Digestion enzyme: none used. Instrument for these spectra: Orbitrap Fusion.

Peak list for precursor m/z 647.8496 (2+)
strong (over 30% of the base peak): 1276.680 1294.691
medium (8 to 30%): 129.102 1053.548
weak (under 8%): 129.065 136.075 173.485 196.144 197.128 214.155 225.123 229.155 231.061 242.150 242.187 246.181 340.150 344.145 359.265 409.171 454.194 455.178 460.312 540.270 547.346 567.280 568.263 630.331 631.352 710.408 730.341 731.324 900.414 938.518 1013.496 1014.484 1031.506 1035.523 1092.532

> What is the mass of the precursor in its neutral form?
1293.685 Da, calculated as (m/z − 1.00728) × 2.

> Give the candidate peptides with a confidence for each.
QIDDLYSTIKV
Conf.: 99%

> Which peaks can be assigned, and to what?
136.075 is immonium Y, 214.155 is a(2), 225.123 is b(2)-NH3, 229.155 is y(2)-NH3, 242.150 is b(2), 246.181 is y(2), 340.150 is b(3)-NH3, 344.145 is internal-IDD, 359.265 is y(3), 454.194 is b(4)-H2O, 455.178 is b(4)-NH3, 460.312 is y(4), 547.346 is y(5), 567.280 is b(5)-H2O, 568.263 is b(5)-NH3, 710.408 is y(6), 730.341 is b(6)-H2O, 731.324 is b(6)-NH3, 938.518 is y(8), 1031.506 is b(9)-H2O, 1053.548 is y(9), 1294.691 is precursor

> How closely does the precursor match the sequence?
Using the theoretical m/z of 647.8481, one obtains an error of +2.3 ppm.

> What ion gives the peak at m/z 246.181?
The signal at m/z 246.181 is annotated y(2): the last 2 residues (KV), charge 1+.

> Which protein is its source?
Long-chain-fatty-acid--CoA ligase 1 (ACSL1, P33121), residues 688 to 698.

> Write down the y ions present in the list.
y2, y3, y4, y5, y6, y8 and y9.